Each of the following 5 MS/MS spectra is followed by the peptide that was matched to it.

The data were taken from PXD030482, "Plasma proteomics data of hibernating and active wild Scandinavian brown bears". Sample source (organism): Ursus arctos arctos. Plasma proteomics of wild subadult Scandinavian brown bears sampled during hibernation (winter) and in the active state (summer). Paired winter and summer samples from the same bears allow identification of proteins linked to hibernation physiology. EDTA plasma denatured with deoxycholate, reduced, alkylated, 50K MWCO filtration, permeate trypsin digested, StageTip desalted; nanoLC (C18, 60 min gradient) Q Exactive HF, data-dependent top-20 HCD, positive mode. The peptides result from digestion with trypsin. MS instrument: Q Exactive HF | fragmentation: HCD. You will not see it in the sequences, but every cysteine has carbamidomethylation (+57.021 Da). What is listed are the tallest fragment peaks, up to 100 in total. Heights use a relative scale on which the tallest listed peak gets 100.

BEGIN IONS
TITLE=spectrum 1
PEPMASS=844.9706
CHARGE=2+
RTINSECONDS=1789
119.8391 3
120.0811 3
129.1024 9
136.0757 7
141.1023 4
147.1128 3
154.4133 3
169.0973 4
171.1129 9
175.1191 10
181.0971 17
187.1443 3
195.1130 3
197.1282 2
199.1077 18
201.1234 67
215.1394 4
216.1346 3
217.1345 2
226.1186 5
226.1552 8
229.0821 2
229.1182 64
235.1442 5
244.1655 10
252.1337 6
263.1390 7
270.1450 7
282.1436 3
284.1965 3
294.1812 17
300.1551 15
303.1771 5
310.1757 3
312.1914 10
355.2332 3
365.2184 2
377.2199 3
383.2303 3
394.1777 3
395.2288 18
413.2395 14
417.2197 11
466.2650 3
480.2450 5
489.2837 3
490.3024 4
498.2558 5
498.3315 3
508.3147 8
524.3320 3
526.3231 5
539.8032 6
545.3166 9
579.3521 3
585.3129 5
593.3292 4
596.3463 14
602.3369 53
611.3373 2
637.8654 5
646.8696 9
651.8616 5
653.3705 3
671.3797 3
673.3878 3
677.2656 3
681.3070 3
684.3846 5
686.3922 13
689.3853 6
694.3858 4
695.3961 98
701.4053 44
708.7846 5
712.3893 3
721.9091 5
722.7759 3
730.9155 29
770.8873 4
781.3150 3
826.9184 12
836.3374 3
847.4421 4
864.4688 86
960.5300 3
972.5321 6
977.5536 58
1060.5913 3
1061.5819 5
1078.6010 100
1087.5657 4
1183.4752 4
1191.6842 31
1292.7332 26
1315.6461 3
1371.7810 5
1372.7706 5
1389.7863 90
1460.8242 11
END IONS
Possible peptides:
#1 DIAPTLTLYVGKNQR, almost certain, 99%
Share of listed intensity explained: 85%
Fragment annotation: 136.0757 is imm Y, 141.1023 is internal-AP-28, 169.0973 is internal-AP, 171.1129 is internal-PT-28, 175.1191 is y1, 181.0971 is internal-PT-18, 187.1443 is internal-TL-28, 197.1282 is internal-TL-18, 199.1077 is internal-PT, 201.1234 is a2, 215.1394 is internal-TL, 229.1182 is b2, 235.1442 is internal-YV-28, 252.1337 is internal-APT-18, 263.1390 is internal-YV, 270.1450 is internal-APT, 282.1436 is b3-18, 294.1812 is internal-PTL-18, 300.1551 is b3, 303.1771 is y2, 312.1914 is internal-PTL, 383.2303 is internal-IAPT, 413.2395 is internal-PTLT, 417.2197 is y3, 480.2450 is b5-18, 489.2837 is y8^2+, 498.2558 is b5, 526.3231 is internal-PTLTL, 539.8032 is y9^2+, 545.3166 is y4, 585.3129 is y5-17, 593.3292 is b6-18, 596.3463 is y10^2+, 602.3369 is y5, 611.3373 is b6, 637.8654 is y11-18^2+, 646.8696 is y11^2+, 684.3846 is y6-17, 686.3922 is y12-18^2+, 689.3853 is internal-PTLTLY, 695.3961 is y12^2+, 701.4053 is y6, 712.3893 is b7, 721.9091 is y13-18^2+, 730.9155 is y13^2+, 847.4421 is y7-17, 864.4688 is y7, 960.5300 is y8-17, 977.5536 is y8, 1060.5913 is y9-18, 1061.5819 is y9-17, 1078.6010 is y9, 1191.6842 is y10, 1292.7332 is y11, 1371.7810 is y12-18, 1372.7706 is y12-17, 1389.7863 is y12, 1460.8242 is y13

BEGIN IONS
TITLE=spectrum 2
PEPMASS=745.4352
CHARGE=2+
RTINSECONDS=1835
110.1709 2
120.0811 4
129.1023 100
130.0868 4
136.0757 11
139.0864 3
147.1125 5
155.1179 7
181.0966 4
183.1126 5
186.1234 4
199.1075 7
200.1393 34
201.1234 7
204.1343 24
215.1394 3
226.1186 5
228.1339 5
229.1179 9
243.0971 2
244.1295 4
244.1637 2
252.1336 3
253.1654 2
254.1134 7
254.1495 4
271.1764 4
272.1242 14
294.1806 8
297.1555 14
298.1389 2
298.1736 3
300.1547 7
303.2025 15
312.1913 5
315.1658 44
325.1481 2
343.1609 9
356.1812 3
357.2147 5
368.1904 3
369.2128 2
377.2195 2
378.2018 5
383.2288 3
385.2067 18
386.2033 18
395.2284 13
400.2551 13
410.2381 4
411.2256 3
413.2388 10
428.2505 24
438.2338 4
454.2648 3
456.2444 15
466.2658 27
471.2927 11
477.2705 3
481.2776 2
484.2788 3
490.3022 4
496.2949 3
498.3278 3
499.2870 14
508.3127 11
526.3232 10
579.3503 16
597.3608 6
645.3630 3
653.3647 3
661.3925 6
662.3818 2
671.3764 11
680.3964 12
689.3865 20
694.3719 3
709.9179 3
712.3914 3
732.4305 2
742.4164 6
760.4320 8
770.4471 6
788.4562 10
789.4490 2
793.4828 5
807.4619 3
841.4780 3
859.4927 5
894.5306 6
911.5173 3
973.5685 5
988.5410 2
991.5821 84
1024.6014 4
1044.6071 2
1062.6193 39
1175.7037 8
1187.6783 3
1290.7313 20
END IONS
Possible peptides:
#1 AKDIAPTLTLYVGK, almost certain, 99%
Share of listed intensity explained: 72%
Fragment annotation: 129.1023 is y1-18, 130.0868 is y1-17, 136.0757 is imm Y, 147.1125 is y1, 181.0966 is internal-PT-18, 183.1126 is b2-17, 186.1234 is y2-18, 199.1075 is internal-PT, 200.1393 is b2, 201.1234 is internal-DI-28, 204.1343 is y2, 215.1394 is internal-TL, 229.1179 is internal-DI, 244.1295 is internal-KD, 294.1806 is internal-PTL-18, 297.1555 is b3-18, 298.1389 is b3-17, 300.1547 is internal-DIA, 303.2025 is y3, 312.1913 is internal-PTL, 315.1658 is b3, 357.2147 is internal-KDI, 378.2018 is internal-TLY, 383.2288 is internal-IAPT, 400.2551 is a4, 410.2381 is b4-18, 411.2256 is b4-17, 413.2388 is internal-PTLT, 428.2505 is b4, 466.2658 is y4, 471.2927 is a5, 477.2705 is internal-TLYV, 481.2776 is b5-18, 496.2949 is y9^2+, 499.2870 is b5, 526.3232 is internal-PTLTL, 579.3503 is y5, 662.3818 is y6-18, 680.3964 is y6, 689.3865 is internal-PTLTLY, 709.9179 is y13^2+, 793.4828 is y7, 894.5306 is y8, 911.5173 is b9, 973.5685 is y9-18, 991.5821 is y9, 1024.6014 is b10, 1044.6071 is y10-18, 1062.6193 is y10, 1175.7037 is y11, 1290.7313 is y12

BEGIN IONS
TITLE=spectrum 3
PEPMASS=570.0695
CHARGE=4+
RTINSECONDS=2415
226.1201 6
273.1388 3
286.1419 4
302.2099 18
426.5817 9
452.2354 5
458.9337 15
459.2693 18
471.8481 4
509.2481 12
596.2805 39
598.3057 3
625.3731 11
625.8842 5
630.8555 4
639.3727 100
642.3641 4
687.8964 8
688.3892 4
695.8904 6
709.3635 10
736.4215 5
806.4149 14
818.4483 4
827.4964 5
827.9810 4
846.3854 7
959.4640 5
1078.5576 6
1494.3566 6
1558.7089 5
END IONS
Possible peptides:
#1 KREEVPTLRPAPPPISGGGYR, highly likely, 90%
Share of listed intensity explained: 71%
Protein: Fibrinogen beta chain (FGB, A0A8M1FDK5)
Fragment annotation: 426.5817 is b11^3+, 452.2354 is y9^2+, 458.9337 is b12^3+, 459.2693 is b12^3+ isotope, 509.2481 is y5, 596.2805 is y6, 630.8555 is b11-17^2+, 639.3727 is b11^2+, 642.3641 is b5, 687.8964 is b12^2+, 709.3635 is y7, 736.4215 is b13^2+, 806.4149 is y8, 818.4483 is y16^2+

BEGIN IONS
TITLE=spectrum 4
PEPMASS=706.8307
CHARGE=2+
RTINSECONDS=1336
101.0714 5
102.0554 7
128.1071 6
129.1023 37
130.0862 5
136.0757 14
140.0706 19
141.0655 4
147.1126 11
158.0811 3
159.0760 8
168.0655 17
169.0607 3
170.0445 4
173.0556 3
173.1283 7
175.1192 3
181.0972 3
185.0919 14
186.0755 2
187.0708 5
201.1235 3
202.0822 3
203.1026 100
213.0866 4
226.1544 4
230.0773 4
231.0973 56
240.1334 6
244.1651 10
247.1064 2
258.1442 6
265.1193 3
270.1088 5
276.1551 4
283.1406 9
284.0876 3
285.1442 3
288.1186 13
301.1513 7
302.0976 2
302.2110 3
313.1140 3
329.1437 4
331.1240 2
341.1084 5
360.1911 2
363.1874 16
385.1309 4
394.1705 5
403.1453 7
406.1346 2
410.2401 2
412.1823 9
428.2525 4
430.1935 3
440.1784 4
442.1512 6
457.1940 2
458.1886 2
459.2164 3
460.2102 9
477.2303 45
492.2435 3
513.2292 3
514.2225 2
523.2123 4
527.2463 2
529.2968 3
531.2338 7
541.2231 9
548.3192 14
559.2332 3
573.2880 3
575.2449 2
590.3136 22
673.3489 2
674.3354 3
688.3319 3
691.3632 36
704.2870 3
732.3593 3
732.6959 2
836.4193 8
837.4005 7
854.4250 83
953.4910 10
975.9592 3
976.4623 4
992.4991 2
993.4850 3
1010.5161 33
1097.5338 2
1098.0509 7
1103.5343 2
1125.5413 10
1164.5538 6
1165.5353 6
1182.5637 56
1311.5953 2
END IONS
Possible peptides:
#1 TEGDGVYTLNSEK, almost certain, 99%
Share of listed intensity explained: 73%
Fragment annotation: 102.0554 is imm E, 129.1023 is y1-18, 130.0862 is y1-17, 136.0757 is imm Y, 147.1126 is y1, 159.0760 is internal-EG-28, 169.0607 is internal-EG-18, 173.0556 is internal-GD, 187.0708 is internal-EG, 202.0822 is internal-NS, 203.1026 is a2, 213.0866 is b2-18, 230.0773 is internal-GDG, 231.0973 is b2, 247.1064 is internal-YT-18, 258.1442 is y2-18, 265.1193 is internal-YT, 270.1088 is b3-18, 276.1551 is y2, 284.0876 is internal-EGD-18, 288.1186 is b3, 302.0976 is internal-EGD, 313.1140 is internal-NSE-18, 329.1437 is internal-GDGV, 331.1240 is internal-NSE, 363.1874 is y3, 385.1309 is b4-18, 403.1453 is b4, 459.2164 is y4-18, 477.2303 is y4, 492.2435 is internal-YTLN, 541.2231 is b6-18, 559.2332 is b6, 573.2880 is y5-17, 590.3136 is y5, 673.3489 is y6-18, 674.3354 is y6-17, 691.3632 is y6, 704.2870 is b7-18, 836.4193 is y7-18, 837.4005 is y7-17, 854.4250 is y7, 953.4910 is y8, 992.4991 is y9-18, 993.4850 is y9-17, 1010.5161 is y9, 1125.5413 is y10, 1164.5538 is y11-18, 1165.5353 is y11-17, 1182.5637 is y11, 1311.5953 is y12

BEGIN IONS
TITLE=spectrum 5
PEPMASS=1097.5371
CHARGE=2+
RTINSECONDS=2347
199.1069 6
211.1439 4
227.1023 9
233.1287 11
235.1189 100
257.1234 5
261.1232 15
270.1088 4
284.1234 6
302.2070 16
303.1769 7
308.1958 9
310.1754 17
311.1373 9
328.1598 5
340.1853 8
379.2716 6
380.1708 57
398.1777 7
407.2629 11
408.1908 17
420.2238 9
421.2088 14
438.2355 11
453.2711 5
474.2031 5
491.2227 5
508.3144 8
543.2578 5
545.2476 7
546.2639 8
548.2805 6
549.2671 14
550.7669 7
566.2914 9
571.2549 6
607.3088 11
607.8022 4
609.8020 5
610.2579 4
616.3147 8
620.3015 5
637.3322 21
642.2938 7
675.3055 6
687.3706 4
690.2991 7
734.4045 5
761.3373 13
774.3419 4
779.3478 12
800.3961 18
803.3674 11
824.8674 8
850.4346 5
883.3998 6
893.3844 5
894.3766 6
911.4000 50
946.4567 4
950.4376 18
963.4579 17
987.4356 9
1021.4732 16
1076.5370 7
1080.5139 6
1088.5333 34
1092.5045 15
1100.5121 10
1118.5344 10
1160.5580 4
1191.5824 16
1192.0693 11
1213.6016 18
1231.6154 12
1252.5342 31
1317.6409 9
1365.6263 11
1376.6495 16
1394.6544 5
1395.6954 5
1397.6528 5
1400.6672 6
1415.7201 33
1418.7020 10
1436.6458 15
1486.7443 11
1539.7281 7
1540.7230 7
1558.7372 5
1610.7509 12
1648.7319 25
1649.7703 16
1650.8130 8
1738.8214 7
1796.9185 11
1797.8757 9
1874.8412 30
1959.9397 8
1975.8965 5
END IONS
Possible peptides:
#1 HPYFYAPELLYYAQQYK, almost certain, 99%
Share of listed intensity explained: 59%
Fragment annotation: 199.1069 is internal-PE-28, 227.1023 is internal-PE, 233.1287 is internal-PY-28, 235.1189 is b2, 257.1234 is internal-QQ, 261.1232 is internal-PY, 310.1754 is y2, 311.1373 is internal-YF, 328.1598 is internal-AQQ, 340.1853 is internal-PEL, 380.1708 is b3-18, 398.1777 is b3, 408.1908 is internal-PYF, 420.2238 is y3-18, 421.2088 is y3-17, 438.2355 is y3, 453.2711 is internal-PELL, 474.2031 is internal-YFY, 491.2227 is internal-YAQQ, 545.2476 is b4, 548.2805 is y4-18, 549.2671 is y4-17, 550.7669 is b9-18^2+, 566.2914 is y4, 571.2549 is internal-PYFY, 607.3088 is b10-18^2+, 616.3147 is b10^2+, 620.3015 is y5-17, 637.3322 is y5, 642.2938 is internal-PYFYA, 690.2991 is b5-18, 761.3373 is b6-18, 779.3478 is b6, 800.3961 is y6, 963.4579 is y7, 987.4356 is b8-18, 1076.5370 is y8, 1088.5333 is precursor-18^2+, 1100.5121 is b9-18, 1118.5344 is b9, 1213.6016 is b10-18, 1231.6154 is b10, 1376.6495 is b11-18, 1394.6544 is b11, 1415.7201 is y11, 1486.7443 is y12, 1539.7281 is b12-18, 1540.7230 is b12-18 isotope, 1610.7509 is b13-18, 1738.8214 is b14-18, 1796.9185 is y14, 1959.9397 is y15